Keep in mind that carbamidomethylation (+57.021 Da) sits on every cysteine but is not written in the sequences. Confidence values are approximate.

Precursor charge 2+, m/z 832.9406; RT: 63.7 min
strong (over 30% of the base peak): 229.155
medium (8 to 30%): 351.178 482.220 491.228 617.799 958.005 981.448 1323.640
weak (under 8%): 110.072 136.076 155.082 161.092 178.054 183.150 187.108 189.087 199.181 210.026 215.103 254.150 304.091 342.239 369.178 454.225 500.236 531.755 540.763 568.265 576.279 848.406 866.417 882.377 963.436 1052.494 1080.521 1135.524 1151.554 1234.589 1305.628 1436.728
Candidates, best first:
1) VNHMPSTVDVATALPL (confident)
Molecular formula: C73H121N19O23S; Calculated mass: 1663.8603 Da; Explained intensity: 83%; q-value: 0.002; Source protein: Histone deacetylase 4 (HDAC4, P56524); Residues: 25-40; Measured neutral mass: 1663.867 Da
Fragment assignments: y2 +PL (229.155), y3 +L (342.239), b3 +VNH (351.178), b4 +M (482.220), b8 (866.417), b9 +D (981.448), b9²⁺ (491.228), b10 +V (1080.521), b10²⁺ (540.763), b11 +A (1151.554), b11²⁺ (576.279), b13 +TA (1323.640), b14 +L (1436.728), b8-H2O (848.406), b9-H2O (963.436), b10-H2O²⁺ (531.755), b12-H2O (1234.589), b12-H2O²⁺ (617.799), b13-H2O (1305.628), a4 (454.225), ST-CO internal (161.092), VD-CO internal (187.108), ST internal (189.087), VD internal (215.103), PSTVD internal (500.236), immonium H (110.072)

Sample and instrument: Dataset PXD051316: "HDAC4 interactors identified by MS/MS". Sample organism: Homo sapiens. The study investigates how HDAC4 forms a complex with HDAC1/HDAC2 to deacetylate H2BK120 and support homologous recombination DNA repair, and how HDAC4 degradation contributes to senescence. For interactor discovery, GFP-tagged HDAC4 was pulled down from leiomyosarcoma cell lysates with GFP-Trap beads (V5-Trap beads as control) and the co-purified proteins were identified by LC-MS/MS. Sample conditions: strain: SK-LMS-1; material: cell lysate; genotype: HDAC4-GFP expression; treatment: HDAC4-GFP pull-down (GFP-Trap beads); extract: immunoprecipitate, in-gel trypsin digest; method: nano LC-MS/MS, Top20 data-dependent acquisition. The protease used was trypsin. Fragmentation: HCD.